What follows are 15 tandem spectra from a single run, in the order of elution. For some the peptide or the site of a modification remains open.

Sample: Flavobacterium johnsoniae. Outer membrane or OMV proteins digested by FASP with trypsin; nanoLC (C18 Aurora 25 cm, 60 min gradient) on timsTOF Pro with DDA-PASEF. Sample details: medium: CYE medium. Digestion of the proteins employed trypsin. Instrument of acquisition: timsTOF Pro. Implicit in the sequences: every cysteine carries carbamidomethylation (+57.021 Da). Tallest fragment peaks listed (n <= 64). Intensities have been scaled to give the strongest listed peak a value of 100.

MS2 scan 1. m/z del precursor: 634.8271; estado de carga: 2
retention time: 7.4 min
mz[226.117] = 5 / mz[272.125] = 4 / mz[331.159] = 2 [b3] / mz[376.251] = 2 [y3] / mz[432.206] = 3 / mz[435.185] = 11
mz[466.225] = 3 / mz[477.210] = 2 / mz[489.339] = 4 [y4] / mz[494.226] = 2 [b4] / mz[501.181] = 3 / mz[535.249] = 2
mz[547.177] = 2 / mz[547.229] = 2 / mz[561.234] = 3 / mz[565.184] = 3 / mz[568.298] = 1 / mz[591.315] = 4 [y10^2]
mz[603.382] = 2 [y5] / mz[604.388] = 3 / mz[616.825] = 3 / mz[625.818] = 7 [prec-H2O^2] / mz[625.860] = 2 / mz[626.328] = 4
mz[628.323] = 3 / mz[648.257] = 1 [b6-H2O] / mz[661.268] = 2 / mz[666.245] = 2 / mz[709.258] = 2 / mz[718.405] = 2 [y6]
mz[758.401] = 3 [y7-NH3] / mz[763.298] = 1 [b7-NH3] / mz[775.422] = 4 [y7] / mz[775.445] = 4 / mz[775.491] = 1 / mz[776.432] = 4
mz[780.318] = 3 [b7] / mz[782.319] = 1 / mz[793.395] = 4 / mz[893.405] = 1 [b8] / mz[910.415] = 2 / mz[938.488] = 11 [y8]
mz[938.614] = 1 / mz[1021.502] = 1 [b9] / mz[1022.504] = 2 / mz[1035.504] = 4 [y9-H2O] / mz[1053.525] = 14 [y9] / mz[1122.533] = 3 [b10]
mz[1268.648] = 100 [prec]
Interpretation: SKDYGDNIKTK
Estimated confidence: 99%
Error: -0.9 ppm; Matched intensity: 66%

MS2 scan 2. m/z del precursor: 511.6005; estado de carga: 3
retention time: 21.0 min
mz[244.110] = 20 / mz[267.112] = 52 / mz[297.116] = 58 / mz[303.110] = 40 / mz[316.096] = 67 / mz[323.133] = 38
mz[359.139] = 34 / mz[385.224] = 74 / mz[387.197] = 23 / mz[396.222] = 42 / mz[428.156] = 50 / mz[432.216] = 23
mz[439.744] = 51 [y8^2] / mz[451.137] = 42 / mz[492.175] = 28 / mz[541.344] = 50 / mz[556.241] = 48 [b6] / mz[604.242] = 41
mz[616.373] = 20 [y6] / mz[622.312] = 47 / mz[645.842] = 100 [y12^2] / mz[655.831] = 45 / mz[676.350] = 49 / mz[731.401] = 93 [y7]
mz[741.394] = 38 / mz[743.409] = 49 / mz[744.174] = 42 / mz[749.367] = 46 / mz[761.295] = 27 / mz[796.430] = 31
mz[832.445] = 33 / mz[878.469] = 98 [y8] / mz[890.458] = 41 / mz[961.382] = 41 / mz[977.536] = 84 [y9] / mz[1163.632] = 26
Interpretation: NGAQGQVFDGGNKIK
Estimated confidence: 90%
Error: +3.5 ppm; Matched intensity: 29%; Protein's organism: Flavobacterium johnsoniae

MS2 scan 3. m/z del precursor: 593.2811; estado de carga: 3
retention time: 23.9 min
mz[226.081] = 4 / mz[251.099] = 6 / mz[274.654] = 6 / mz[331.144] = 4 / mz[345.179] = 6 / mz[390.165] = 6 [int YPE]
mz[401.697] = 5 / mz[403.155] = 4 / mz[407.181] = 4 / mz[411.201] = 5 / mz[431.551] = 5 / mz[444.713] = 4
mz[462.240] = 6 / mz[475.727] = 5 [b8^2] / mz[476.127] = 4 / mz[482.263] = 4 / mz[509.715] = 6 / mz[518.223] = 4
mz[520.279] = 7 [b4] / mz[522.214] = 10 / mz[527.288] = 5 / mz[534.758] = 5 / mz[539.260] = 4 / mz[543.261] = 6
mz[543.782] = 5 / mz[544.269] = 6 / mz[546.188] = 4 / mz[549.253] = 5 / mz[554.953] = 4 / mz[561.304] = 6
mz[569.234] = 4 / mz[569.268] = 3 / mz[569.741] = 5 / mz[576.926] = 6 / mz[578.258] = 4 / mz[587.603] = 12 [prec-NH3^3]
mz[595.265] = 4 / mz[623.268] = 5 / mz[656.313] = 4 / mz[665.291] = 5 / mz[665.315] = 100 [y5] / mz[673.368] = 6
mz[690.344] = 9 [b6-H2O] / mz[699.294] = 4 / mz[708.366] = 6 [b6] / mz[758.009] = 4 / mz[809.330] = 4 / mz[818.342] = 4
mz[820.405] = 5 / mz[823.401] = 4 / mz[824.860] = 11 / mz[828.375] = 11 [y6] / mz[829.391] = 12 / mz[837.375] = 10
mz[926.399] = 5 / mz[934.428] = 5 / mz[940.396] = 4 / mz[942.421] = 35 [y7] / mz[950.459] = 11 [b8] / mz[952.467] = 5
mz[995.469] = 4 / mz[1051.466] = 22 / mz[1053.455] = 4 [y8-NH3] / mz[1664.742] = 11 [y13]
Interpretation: IKDYSTQNYPEYEK
Estimated confidence: 90%
Error: +0.5 ppm; Matched intensity: 43%

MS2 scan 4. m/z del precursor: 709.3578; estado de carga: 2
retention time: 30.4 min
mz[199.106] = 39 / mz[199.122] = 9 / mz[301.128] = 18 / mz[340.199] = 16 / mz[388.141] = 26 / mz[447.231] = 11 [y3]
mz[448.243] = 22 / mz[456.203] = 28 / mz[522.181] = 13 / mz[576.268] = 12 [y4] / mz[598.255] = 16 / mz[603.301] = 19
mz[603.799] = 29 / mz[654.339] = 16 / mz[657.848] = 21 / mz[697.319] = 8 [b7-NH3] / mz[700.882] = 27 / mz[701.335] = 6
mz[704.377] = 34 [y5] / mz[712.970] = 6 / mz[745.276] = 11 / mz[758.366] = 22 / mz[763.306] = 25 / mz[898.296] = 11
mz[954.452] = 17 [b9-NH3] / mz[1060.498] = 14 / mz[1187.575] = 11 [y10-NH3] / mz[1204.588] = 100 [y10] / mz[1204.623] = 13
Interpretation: NVSADNLKENWK
Estimated confidence: 90%
Error: +0.9 ppm; Matched intensity: 32%; Protein's organism: Flavobacterium johnsoniae

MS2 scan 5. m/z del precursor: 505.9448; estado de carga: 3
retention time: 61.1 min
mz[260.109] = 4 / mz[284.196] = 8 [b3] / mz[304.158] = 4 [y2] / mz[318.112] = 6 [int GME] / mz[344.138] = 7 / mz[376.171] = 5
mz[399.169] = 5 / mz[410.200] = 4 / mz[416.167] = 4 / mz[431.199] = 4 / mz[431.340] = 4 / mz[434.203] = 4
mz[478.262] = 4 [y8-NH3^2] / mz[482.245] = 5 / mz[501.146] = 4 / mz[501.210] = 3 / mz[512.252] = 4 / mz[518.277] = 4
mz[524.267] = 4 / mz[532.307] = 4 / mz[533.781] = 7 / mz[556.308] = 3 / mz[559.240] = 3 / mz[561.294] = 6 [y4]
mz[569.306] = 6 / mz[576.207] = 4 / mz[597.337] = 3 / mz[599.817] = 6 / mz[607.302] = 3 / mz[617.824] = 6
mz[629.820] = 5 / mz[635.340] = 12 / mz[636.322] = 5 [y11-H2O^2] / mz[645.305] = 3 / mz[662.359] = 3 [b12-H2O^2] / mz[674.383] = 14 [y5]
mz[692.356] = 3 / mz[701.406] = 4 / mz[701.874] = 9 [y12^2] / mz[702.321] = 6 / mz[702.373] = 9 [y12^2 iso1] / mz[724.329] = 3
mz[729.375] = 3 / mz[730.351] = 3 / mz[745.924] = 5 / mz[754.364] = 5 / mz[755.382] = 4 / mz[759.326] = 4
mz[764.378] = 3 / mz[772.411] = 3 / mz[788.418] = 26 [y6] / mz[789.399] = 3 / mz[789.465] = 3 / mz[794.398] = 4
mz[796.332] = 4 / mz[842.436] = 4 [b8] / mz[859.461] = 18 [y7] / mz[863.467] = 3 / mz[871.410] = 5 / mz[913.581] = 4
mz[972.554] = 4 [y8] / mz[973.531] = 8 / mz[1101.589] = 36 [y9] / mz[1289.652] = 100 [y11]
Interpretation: ILGMELANLKEER
Estimated confidence: 99%
Error: -0.1 ppm; Matched intensity: 56%; Protein's organism: Flavobacterium johnsoniae

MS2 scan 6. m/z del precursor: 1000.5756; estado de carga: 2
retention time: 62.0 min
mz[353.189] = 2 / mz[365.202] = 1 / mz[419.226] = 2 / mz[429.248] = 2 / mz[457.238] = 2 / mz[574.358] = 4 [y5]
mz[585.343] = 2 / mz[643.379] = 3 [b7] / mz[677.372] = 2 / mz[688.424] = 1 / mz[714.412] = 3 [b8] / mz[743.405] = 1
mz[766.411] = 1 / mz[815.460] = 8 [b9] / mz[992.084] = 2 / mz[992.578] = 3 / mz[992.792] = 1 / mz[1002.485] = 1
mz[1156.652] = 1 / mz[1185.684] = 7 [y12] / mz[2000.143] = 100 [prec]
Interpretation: GLGSSKLATPSVGGTINIVTK
Estimated confidence: 60%

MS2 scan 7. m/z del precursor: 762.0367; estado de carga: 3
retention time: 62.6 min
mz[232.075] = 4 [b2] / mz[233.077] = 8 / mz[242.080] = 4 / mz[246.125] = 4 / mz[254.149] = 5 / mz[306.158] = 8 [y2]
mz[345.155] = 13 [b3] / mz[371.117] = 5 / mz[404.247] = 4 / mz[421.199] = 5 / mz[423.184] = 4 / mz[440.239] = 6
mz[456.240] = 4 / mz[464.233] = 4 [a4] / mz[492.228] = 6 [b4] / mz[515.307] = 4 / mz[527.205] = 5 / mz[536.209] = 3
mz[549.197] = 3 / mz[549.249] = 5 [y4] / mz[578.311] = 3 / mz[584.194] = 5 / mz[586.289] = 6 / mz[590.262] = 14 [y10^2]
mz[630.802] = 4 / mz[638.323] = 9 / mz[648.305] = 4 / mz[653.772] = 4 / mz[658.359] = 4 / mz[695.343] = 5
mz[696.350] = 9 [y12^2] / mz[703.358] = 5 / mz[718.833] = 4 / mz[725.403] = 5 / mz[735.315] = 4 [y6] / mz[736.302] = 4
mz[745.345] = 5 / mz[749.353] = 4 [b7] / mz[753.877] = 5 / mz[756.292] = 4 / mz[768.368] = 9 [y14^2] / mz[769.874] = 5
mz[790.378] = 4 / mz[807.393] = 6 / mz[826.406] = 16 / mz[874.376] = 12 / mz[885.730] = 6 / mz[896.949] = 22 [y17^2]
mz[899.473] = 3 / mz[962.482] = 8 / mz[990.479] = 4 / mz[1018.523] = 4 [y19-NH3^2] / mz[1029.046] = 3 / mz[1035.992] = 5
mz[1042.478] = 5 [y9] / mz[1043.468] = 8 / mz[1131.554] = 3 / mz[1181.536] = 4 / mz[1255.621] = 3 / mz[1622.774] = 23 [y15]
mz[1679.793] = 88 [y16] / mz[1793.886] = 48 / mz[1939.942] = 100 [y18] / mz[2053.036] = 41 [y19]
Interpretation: ACLFLGSGSVIHGLHGEQDMR
Estimated confidence: 99%
Error: -0.3 ppm; Matched intensity: 57%

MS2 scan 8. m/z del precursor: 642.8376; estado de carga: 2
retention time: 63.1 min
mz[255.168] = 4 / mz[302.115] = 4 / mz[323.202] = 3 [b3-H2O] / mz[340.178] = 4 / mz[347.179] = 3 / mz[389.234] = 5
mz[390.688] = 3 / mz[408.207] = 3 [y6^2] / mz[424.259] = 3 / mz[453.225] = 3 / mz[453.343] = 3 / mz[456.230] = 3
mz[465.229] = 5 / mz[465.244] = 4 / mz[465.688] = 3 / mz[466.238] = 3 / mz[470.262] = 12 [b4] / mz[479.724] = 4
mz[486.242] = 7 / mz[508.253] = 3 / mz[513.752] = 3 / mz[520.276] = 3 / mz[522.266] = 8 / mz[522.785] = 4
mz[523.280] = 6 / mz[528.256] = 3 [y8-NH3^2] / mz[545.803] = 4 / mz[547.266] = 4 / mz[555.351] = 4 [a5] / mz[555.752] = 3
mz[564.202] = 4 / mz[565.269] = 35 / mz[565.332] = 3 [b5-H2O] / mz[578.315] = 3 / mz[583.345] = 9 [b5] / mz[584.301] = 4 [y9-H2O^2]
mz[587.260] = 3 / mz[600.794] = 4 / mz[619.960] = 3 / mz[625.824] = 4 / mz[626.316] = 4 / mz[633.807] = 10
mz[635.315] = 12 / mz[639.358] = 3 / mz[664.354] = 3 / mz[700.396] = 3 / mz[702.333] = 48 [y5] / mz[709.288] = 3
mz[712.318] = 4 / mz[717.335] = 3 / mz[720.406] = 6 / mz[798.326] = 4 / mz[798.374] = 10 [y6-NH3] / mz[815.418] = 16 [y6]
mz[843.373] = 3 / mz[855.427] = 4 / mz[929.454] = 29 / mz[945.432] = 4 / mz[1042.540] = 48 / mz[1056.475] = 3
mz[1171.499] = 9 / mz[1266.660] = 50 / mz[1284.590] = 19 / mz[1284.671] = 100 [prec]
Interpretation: VLQELFYNMK
Estimated confidence: 60%

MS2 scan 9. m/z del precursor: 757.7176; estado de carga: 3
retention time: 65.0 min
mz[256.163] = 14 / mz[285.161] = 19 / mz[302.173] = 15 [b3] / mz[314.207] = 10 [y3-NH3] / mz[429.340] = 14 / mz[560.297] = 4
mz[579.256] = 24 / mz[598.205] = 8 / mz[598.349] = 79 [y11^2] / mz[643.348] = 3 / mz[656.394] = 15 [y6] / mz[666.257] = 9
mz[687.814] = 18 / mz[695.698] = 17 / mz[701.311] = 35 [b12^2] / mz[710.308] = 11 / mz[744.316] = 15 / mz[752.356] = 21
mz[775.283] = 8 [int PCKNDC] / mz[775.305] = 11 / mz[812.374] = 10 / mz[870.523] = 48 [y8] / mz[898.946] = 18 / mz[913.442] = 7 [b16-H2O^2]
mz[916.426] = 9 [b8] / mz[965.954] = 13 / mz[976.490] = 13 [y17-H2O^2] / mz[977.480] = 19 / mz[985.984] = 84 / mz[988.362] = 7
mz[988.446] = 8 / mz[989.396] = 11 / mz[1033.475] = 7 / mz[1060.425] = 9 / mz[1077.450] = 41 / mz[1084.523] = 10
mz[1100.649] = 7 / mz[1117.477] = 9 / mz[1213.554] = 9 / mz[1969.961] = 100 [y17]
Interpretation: STIPCKNDCPDITIEVPIAK
Estimated confidence: 90%
Error: +1.0 ppm; Matched intensity: 43%; Protein's organism: Flavobacterium johnsoniae

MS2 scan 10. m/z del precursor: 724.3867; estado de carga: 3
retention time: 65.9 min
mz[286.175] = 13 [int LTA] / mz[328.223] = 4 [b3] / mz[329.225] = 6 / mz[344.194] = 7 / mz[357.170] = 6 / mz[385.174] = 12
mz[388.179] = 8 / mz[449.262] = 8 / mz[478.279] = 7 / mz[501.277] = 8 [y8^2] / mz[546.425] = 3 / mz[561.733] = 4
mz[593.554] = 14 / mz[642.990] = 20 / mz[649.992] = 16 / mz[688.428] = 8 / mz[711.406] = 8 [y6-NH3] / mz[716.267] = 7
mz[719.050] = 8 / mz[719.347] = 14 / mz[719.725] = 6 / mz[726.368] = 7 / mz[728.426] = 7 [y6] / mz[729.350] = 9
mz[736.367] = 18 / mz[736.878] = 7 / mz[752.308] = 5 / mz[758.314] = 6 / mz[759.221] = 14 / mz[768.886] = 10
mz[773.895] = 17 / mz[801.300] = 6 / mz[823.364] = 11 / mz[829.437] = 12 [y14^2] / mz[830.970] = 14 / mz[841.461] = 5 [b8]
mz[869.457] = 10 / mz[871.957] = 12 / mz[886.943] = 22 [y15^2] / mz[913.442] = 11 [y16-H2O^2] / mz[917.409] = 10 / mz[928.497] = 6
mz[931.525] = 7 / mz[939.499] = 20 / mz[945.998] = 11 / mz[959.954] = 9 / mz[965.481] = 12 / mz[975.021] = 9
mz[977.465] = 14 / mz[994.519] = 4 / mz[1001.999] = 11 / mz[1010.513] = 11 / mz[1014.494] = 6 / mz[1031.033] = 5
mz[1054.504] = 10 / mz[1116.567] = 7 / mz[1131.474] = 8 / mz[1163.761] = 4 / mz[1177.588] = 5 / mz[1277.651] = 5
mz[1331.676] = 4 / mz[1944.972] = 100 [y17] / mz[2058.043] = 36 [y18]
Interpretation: LLTADIDVTNNSWPKVEQK
Estimated confidence: 90%
Error: +5.2 ppm; Matched intensity: 32%

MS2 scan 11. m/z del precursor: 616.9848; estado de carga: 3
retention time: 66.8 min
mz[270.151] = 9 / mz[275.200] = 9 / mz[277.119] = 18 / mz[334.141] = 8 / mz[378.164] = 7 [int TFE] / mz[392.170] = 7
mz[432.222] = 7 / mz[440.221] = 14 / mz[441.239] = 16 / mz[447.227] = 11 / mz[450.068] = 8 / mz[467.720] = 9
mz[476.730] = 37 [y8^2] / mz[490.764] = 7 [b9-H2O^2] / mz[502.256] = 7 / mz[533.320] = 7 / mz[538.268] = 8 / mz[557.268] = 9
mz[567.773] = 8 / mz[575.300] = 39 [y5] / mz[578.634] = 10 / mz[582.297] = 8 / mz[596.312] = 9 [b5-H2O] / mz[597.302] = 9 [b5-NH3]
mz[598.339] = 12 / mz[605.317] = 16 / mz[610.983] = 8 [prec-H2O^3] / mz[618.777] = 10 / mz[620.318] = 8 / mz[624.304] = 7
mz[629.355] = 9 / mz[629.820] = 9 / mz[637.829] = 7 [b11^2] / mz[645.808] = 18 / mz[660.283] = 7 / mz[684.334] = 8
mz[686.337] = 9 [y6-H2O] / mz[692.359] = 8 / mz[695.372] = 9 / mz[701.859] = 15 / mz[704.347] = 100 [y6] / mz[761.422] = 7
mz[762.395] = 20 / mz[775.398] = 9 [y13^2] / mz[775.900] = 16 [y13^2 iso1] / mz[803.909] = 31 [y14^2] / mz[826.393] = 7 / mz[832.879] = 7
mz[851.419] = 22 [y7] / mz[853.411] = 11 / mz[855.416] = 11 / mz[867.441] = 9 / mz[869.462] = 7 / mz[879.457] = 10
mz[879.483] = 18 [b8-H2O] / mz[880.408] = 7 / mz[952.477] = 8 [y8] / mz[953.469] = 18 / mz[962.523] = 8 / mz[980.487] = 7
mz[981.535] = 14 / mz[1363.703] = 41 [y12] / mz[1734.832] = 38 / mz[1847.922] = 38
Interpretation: ELGWKPSVTFEEGLEK
Estimated confidence: 90%
Error: +1.1 ppm; Matched intensity: 42%
Further peaks fit a co-eluting peptide: IGFELGVNYYTSNDKK, charge 3, m/z 616.64; its peaks: 447.227 [b4], 692.359 [y6], 855.416 [y7], 1734.832 [y15]

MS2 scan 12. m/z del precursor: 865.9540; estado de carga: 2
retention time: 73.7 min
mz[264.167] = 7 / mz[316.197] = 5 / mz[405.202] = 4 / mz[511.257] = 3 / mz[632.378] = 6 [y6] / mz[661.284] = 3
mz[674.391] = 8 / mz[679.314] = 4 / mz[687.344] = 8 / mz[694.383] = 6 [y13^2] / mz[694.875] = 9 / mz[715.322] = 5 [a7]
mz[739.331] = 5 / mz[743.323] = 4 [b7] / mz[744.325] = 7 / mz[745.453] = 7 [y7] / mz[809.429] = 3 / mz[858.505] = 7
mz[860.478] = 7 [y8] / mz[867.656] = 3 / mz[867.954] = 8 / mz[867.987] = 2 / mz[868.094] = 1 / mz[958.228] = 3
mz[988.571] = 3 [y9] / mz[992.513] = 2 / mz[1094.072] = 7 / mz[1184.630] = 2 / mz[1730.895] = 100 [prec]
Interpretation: DDLGNDIKDLGFIPAK
Estimated confidence: 90%
Error: +2.8 ppm; Matched intensity: 58%; Protein's organism: Flavobacterium johnsoniae

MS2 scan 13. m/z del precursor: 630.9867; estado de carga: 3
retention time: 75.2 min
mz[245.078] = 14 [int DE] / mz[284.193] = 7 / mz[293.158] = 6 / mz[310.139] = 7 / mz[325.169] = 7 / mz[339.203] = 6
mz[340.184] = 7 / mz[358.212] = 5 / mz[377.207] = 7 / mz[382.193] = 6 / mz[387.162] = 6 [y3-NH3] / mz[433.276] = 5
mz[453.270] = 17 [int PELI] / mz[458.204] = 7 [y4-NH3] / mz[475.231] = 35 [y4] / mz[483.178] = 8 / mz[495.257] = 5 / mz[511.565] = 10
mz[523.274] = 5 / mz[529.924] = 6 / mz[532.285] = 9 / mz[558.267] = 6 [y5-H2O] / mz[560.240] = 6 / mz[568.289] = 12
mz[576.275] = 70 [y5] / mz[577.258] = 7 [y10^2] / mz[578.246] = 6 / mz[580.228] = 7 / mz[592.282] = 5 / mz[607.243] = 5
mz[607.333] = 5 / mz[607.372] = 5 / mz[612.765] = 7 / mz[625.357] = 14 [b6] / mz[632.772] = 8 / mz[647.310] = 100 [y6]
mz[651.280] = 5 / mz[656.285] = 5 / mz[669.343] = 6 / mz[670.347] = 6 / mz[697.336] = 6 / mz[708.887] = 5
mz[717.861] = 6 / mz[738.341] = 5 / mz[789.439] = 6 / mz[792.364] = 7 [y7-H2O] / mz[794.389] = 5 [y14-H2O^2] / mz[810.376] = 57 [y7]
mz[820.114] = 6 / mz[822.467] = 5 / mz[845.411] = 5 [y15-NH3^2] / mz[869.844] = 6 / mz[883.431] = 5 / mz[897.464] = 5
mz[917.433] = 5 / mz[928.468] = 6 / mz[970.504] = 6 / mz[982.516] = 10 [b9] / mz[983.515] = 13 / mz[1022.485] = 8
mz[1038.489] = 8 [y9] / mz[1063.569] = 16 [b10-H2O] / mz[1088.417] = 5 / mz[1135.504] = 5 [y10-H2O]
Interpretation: IATPELIDEVYATANDR
Estimated confidence: 99%
Error: +0.6 ppm; Matched intensity: 57%; Protein's organism: Flavobacterium johnsoniae

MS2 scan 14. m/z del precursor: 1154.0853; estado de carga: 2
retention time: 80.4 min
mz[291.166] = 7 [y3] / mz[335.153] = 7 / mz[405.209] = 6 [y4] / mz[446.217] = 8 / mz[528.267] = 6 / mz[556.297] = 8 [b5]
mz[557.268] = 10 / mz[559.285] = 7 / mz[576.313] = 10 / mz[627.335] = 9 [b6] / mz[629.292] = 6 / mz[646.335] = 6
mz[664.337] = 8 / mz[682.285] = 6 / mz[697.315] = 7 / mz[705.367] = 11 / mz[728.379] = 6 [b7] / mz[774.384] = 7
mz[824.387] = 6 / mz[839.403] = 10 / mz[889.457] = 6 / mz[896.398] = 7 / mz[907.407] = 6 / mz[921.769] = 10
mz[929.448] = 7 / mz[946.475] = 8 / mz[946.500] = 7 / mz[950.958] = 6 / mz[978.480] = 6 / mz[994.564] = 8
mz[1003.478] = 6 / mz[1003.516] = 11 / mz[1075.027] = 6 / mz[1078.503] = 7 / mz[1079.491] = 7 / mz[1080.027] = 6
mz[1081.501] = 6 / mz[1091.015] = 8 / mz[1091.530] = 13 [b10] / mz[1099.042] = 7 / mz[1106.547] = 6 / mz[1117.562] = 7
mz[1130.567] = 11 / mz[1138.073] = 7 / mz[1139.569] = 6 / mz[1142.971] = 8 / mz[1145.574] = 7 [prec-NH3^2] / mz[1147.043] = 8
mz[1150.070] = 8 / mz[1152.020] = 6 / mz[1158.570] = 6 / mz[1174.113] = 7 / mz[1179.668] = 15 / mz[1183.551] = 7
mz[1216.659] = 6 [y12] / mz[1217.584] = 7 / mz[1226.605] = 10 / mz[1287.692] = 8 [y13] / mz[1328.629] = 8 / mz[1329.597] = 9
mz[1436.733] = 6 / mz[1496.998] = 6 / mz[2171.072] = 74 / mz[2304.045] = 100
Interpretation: VDLLDATEYATILNEAAVNSGK
Estimated confidence: 90%
Error: -3.5 ppm; Matched intensity: 11%; Protein's organism: Flavobacterium johnsoniae

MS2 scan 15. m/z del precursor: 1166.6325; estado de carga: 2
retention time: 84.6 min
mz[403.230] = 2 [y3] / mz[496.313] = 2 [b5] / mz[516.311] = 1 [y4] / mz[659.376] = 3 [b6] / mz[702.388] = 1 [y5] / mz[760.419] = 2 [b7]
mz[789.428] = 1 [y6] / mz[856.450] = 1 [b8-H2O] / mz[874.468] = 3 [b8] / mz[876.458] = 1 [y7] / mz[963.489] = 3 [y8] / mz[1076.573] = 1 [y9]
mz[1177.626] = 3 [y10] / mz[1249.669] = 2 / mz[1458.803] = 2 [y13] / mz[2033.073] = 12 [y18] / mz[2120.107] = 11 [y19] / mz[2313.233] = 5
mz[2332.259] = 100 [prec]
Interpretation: IVSPVYTNPIATISSSWLDIR
Estimated confidence: 99%
Error: +1.3 ppm; Matched intensity: 96%; Protein's organism: Flavobacterium johnsoniae